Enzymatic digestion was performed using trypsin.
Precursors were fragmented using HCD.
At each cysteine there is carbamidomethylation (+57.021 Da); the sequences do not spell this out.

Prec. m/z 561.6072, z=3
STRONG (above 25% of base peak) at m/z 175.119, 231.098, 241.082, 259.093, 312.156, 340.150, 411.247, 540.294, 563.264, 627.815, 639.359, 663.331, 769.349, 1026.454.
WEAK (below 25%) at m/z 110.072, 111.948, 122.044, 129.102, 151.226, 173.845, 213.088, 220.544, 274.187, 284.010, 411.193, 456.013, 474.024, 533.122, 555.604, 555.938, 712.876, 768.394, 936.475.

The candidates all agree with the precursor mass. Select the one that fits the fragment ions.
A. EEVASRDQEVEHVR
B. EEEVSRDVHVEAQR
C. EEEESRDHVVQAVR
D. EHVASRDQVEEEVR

A fits best.

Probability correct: 99%
Marked peaks:
mz,ion
110.072,Imm-H
175.119,y1
231.098,a2
241.082,b2-H2O
259.093,b2
274.187,y2
340.150,b3-H2O
411.193,b4-H2O
411.247,y3
540.294,y4
555.604,p-H2O 3+
555.938,p-NH3 3+
563.264,b10-H2O 2+
627.815,y10 2+
639.359,y5
663.331,y11 2+
712.876,y12 2+
768.394,y6
769.349,b7-H2O
1026.454,b9-H2O